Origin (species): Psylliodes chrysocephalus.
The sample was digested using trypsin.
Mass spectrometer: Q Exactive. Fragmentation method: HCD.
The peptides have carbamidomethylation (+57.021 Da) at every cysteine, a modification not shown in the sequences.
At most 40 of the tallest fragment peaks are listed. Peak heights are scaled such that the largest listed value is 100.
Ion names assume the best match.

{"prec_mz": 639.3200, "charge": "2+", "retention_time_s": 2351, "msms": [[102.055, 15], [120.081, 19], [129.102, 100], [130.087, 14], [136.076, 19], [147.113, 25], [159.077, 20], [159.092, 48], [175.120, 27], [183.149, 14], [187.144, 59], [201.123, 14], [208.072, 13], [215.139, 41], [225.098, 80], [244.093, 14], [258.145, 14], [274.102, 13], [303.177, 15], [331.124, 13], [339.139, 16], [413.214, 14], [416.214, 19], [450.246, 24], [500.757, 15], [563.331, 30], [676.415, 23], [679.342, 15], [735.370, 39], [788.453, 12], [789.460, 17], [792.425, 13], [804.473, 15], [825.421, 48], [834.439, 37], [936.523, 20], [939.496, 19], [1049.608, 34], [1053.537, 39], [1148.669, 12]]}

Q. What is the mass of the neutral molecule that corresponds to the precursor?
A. 1276.625 Da, which is the difference m/z − 1.00728 multiplied by 2.

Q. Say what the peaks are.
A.
129.102	y1-H2O
130.087	y1-NH3
147.113	y1
159.077	b2
274.102	b3
331.124	b4
735.370	y6
834.439	y7

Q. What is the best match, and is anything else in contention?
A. TGDGLVTMDQLK (confidence 0.90)

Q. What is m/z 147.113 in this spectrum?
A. The m/z 147.113 peak is y1, meaning the last residue (K), charge 1+.